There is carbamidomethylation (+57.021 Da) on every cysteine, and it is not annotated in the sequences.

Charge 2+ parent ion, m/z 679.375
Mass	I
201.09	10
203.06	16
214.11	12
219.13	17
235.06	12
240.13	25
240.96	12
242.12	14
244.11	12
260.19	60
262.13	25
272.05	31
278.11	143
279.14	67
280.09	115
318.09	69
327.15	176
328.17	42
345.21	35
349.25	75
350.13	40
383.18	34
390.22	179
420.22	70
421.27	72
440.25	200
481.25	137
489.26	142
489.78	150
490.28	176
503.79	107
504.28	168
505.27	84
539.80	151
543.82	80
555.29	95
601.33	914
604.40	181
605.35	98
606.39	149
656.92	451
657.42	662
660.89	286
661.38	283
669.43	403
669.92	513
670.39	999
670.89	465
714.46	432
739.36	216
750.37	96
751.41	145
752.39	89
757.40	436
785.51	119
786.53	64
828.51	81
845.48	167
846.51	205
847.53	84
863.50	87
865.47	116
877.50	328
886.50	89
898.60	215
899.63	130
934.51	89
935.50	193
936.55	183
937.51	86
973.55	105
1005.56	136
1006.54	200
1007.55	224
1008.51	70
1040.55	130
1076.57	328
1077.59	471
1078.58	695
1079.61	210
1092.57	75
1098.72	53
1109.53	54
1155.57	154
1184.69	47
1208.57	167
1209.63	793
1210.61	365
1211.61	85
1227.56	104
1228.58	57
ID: EAALQQLVDRSK - fairly confident
Modifications: none
Monoisotopic mass: 1356.7361 Da
Share of listed intensity explained: 11%
Bond coverage: 6 of 11
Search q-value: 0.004
Taxon: Acidithiobacillus caldus
Annotation: {"201.09": "b2", "244.11": "a3", "272.05": "b3", "390.22": "y3", "543.82": "y9^2", "604.40": "y5", "670.39": "p-18^2", "828.51": "y7-17", "845.48": "y7", "973.55": "y8"}

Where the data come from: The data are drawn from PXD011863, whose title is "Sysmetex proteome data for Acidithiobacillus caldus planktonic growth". Sample species: Acidithiobacillus caldus. Recorded for this sample: material: planktonic cells. Proteins were cut into peptides with trypsin. The experiment used LTQ Orbitrap Elite as its mass spectrometer. The fragment scans are low resolution (about ±0.5 m/z).